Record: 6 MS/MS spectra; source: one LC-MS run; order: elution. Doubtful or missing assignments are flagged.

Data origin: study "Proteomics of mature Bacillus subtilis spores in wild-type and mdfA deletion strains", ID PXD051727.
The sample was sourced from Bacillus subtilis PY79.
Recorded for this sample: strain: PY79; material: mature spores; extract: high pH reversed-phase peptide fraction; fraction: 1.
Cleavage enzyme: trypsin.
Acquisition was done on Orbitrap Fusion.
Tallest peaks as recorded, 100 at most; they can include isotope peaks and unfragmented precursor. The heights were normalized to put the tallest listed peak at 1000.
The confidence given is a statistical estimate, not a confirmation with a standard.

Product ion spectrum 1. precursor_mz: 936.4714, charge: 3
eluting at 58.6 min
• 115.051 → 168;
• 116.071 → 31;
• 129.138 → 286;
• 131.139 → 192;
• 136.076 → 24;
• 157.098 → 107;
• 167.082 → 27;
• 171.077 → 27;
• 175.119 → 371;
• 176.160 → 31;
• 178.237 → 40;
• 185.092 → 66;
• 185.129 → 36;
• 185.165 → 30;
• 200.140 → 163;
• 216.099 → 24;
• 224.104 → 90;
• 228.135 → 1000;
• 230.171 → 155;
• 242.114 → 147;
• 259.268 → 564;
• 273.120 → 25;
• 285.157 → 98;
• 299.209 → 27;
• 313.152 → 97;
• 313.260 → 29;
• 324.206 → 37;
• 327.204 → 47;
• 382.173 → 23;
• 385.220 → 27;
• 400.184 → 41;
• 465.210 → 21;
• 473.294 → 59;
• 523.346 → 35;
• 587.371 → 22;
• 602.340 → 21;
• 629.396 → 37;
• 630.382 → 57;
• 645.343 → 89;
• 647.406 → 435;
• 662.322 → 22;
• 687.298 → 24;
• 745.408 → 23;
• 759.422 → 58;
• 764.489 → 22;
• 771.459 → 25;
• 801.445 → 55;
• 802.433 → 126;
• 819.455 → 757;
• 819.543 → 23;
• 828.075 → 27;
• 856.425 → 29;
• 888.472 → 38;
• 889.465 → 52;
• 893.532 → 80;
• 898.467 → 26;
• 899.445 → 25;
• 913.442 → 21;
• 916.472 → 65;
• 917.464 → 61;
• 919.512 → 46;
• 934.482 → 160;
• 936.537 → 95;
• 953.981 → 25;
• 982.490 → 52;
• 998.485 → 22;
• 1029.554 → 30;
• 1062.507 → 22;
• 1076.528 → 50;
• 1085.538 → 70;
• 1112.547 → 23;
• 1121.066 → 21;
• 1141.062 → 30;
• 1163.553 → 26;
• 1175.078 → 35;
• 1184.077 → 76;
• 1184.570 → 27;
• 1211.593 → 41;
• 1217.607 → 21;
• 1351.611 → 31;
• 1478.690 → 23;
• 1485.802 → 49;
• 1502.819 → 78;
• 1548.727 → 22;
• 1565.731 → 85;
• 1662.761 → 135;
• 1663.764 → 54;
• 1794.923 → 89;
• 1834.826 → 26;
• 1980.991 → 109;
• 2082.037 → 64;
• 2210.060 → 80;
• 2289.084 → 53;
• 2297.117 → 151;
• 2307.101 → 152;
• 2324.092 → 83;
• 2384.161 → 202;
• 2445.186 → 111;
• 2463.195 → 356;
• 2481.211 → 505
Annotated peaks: no assignments
Rank 1: no confident match
Observed mass: 2806.392 Da

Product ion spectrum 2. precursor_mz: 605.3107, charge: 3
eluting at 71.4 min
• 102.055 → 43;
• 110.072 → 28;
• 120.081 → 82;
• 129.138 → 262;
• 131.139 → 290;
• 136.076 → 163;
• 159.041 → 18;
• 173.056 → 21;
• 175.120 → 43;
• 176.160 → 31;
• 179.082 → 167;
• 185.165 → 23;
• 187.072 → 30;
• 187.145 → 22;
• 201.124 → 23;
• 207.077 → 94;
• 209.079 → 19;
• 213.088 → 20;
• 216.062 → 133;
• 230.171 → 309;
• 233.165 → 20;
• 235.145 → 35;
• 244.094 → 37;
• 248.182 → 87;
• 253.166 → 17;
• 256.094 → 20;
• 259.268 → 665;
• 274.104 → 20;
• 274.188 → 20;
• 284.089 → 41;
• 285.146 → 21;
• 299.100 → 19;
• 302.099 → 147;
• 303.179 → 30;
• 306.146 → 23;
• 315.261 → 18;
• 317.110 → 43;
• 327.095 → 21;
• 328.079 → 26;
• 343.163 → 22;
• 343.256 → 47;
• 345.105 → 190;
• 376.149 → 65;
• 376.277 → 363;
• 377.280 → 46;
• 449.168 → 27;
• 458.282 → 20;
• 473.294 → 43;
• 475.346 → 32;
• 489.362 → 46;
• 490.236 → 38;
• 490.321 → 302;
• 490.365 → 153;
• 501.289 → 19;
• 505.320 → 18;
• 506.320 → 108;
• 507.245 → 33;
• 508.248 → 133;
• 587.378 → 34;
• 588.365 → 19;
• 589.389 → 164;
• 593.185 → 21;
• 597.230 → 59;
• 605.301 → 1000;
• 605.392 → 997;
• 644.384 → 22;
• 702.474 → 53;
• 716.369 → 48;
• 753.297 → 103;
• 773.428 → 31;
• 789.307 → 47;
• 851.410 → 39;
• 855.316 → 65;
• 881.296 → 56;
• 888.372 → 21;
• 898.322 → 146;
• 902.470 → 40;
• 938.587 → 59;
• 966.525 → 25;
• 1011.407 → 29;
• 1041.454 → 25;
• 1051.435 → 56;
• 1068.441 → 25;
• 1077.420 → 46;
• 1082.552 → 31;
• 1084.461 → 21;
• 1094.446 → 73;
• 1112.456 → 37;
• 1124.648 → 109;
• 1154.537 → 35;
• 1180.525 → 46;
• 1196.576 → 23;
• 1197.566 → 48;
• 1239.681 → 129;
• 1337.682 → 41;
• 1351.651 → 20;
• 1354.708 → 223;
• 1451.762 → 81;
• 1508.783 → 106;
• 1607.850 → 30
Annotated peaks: no assignments
Rank 1: no peptide assigned
Observed mass: 1812.910 Da

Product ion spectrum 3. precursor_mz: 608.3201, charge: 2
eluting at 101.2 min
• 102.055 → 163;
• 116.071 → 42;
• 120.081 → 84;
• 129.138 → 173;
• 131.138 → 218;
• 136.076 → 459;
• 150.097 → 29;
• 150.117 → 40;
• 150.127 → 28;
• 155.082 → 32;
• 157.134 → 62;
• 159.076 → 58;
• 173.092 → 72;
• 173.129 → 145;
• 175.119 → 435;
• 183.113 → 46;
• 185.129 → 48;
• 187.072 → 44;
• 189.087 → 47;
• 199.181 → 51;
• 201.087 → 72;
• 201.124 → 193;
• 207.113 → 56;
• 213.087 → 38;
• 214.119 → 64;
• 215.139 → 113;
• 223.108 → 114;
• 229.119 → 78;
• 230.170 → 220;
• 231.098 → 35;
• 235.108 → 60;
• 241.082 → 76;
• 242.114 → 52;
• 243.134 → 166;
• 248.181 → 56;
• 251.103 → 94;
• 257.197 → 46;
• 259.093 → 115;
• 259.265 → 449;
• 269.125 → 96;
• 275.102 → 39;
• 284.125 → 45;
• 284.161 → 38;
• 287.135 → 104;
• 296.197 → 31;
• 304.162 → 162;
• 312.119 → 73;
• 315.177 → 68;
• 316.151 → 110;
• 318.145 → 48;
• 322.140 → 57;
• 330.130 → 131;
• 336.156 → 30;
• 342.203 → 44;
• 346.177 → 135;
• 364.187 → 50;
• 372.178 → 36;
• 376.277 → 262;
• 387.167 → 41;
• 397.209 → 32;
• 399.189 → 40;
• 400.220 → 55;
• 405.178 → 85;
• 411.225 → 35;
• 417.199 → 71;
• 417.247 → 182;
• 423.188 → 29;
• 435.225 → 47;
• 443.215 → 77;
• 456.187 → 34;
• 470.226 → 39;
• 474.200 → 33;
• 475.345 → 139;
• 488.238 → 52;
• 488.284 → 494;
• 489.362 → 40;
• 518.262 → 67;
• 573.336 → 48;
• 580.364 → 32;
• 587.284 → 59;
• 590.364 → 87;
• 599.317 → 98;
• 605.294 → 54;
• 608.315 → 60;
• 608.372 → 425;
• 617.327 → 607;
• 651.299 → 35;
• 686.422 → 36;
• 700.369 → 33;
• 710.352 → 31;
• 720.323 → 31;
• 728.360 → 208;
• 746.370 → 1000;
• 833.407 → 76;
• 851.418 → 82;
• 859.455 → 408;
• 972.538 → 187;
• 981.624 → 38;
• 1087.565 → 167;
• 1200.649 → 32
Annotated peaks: 175.12 y1 +R | 304.16 y2 +E | 417.25 y3 +L | 488.28 y4 +A | 728.36 b4 | 287.14 y2-NH3 | 400.22 y3-NH3 | 710.35 b4-H2O | 700.37 a4 | 599.32 precursor-H2O^2+ | 102.06 imm. E | 136.08 imm. Y | 230.17 whole tag | 129.14 reporter | 131.14 reporter
Rank 1: (+229.16)-LAAY(+79.97)ALER - possible, 40%
Observed mass: 1214.626 Da

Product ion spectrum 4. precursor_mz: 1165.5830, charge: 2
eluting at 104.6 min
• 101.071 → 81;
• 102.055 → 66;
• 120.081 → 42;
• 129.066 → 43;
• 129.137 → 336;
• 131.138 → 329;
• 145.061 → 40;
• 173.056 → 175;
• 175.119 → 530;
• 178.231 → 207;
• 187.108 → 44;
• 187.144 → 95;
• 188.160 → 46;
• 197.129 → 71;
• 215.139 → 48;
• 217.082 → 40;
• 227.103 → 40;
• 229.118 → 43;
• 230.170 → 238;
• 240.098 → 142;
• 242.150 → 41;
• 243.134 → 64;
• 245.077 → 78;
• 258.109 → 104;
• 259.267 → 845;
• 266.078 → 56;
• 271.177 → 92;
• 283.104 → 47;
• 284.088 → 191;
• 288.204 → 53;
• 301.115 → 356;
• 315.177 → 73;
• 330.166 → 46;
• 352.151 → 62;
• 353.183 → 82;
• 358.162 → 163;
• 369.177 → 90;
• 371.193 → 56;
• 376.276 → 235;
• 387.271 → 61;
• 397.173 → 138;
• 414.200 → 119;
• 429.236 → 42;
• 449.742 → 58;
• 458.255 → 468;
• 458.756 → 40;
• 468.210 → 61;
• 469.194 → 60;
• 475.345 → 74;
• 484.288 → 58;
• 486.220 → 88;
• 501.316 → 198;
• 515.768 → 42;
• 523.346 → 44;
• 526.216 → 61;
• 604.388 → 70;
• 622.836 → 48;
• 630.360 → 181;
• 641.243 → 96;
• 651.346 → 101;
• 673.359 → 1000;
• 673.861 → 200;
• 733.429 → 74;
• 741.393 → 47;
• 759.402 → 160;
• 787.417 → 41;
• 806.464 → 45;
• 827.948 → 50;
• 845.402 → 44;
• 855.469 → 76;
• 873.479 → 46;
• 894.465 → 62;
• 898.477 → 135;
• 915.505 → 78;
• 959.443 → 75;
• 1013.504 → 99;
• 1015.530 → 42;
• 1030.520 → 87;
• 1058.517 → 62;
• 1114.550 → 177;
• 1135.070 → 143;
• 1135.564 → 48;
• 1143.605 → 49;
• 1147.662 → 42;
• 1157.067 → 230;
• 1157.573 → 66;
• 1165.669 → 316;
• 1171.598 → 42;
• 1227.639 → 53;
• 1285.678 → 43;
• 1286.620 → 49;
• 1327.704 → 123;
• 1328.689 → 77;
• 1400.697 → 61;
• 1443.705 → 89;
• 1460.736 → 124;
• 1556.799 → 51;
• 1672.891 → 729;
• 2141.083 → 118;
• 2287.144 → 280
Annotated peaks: no assignments
Rank 1: not identified
Observed mass: 2329.151 Da

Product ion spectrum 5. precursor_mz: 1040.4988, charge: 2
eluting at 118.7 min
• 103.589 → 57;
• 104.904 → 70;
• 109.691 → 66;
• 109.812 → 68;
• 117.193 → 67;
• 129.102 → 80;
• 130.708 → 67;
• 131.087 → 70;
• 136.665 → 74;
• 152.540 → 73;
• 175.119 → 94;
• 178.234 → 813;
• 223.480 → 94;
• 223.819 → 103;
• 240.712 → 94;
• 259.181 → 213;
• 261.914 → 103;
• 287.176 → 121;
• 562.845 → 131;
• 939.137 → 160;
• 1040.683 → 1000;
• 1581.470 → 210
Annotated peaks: no assignments
Rank 1: no confident match
Observed mass: 2078.983 Da

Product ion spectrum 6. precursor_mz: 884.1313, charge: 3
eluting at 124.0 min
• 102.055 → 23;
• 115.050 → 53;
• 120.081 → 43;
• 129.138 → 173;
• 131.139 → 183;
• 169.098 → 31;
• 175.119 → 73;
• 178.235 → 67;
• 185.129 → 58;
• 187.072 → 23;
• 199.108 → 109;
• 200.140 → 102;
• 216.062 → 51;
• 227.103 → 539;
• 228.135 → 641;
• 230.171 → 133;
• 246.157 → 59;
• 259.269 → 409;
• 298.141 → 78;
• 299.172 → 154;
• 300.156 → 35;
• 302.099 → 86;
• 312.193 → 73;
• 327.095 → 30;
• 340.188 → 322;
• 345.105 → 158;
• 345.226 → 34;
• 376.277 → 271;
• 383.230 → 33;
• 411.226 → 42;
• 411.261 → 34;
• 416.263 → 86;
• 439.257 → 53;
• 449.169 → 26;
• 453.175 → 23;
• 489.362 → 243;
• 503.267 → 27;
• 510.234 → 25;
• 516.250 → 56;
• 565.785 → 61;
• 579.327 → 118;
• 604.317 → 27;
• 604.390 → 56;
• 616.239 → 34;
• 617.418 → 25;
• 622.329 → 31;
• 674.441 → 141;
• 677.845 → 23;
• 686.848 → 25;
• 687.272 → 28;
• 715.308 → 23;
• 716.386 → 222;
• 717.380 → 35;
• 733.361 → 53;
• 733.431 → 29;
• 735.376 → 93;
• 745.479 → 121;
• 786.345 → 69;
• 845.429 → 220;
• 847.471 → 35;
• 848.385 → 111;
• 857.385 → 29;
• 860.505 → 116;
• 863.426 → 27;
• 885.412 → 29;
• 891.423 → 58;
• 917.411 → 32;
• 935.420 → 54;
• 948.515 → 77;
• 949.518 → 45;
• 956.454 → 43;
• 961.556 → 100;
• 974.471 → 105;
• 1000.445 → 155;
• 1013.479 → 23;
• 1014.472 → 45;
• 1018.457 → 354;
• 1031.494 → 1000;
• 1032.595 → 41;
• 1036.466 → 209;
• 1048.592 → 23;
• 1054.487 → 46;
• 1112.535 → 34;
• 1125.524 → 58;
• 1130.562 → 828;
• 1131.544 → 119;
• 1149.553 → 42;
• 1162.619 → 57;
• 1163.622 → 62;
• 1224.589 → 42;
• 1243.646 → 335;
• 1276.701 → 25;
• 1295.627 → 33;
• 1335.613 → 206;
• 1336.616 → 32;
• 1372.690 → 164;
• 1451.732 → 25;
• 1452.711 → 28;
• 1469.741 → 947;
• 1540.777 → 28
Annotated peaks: no assignments
Rank 1: no confident match
Observed mass: 2649.372 Da